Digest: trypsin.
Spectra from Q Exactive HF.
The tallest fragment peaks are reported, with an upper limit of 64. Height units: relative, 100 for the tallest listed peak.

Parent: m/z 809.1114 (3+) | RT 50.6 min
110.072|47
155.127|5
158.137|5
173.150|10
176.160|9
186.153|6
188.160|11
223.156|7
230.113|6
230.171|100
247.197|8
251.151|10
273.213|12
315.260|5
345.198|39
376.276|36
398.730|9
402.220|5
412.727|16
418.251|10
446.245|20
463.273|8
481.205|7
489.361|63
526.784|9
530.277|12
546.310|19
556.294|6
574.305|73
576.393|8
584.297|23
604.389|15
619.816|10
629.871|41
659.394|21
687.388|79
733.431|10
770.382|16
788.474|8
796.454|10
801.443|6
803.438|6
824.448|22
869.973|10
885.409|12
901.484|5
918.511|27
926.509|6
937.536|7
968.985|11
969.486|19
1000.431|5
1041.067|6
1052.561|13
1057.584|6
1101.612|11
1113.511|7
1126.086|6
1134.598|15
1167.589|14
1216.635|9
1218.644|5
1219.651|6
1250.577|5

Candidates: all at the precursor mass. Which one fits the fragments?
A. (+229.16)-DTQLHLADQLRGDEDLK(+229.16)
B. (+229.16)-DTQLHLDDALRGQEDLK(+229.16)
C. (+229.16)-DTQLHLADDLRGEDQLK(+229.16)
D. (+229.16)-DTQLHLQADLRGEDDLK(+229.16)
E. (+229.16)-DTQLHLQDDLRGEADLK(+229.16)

The answer is B, (+229.16)-DTQLHLDDALRGQEDLK(+229.16). Ion types: b and y; matched: 16 for A, 23 for B, 16 for C, 15 for D and 15 for E.

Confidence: 99%
Peak labels:
230.171: whole tag
687.388: b4
574.305: b3
489.361: y2
110.072: immonium H
629.871: y9(2+)
345.198: b1
376.276: y1
918.511: y6
584.297: b8(2+)
824.448: b5
659.394: a4
446.245: b2
969.486: b15(2+) 13C
546.310: a3
412.727: b5(2+)
604.389: y3
1167.589: b8
1052.561: b7
968.985: b15(2+)
796.454: a5
418.251: a2
733.431: y4
251.151: internal LH
869.973: y13(2+)
619.816: b9(2+)
526.784: b7(2+)
223.156: internal LH-CO
481.205: internal HLDD
937.536: b6
801.443: y12(2+)
803.438: precursor-NH3(3+)
1041.067: y16(2+)
556.294: b3-H2O
230.113: internal TQ
1057.584: y7-NH3
926.509: y14(2+)
901.484: y6-NH3